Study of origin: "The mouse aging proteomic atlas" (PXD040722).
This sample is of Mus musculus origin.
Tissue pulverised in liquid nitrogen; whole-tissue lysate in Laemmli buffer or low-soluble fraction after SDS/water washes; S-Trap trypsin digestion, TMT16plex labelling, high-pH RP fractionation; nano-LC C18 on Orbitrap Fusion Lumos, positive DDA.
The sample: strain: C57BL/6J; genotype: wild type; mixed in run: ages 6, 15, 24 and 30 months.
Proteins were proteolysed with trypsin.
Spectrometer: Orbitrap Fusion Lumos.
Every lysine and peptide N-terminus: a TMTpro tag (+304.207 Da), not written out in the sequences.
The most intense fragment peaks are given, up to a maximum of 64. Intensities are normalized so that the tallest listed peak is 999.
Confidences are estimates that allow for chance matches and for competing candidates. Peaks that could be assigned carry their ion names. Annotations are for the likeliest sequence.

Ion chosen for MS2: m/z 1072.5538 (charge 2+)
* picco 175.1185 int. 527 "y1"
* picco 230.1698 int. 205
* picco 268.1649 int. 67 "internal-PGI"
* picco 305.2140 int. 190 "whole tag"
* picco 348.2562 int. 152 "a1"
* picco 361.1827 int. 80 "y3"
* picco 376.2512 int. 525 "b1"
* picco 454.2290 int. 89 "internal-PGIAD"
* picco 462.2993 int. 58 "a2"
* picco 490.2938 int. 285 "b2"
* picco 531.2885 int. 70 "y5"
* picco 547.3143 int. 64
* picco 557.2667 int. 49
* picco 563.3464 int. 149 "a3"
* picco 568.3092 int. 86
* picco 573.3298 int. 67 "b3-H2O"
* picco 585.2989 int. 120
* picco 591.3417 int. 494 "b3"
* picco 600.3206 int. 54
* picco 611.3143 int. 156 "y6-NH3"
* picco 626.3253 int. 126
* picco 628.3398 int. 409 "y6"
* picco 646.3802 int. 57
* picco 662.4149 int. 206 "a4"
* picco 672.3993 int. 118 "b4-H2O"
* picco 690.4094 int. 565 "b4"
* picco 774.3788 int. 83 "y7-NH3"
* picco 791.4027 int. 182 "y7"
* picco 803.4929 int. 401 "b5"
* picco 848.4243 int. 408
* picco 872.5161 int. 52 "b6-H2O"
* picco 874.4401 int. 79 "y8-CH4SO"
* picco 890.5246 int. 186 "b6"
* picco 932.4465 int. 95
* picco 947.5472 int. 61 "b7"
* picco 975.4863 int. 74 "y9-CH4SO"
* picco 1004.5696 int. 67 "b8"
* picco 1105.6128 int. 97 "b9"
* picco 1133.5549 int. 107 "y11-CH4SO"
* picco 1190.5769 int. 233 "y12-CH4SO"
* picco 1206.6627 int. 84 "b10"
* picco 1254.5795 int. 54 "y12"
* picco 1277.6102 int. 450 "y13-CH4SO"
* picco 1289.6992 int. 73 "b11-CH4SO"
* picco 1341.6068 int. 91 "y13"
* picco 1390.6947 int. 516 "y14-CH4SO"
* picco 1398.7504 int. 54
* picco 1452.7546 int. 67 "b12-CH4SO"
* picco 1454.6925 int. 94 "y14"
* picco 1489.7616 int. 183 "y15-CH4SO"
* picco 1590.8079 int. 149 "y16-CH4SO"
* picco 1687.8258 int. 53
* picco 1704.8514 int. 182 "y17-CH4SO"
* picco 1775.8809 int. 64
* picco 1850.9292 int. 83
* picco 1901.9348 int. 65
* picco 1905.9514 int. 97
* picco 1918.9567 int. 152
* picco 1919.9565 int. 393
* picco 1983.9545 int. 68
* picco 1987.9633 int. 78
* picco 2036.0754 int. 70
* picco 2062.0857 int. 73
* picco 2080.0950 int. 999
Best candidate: ANTVLSGGTTM(+15.99)YPGIADR [possible, 50%] or ANTVLSGGTTM(+15.99)YPGLADR [possible, 50%]
Leucine and isoleucine cannot be told apart here.
Precursor neutral mass: 2143.093 Da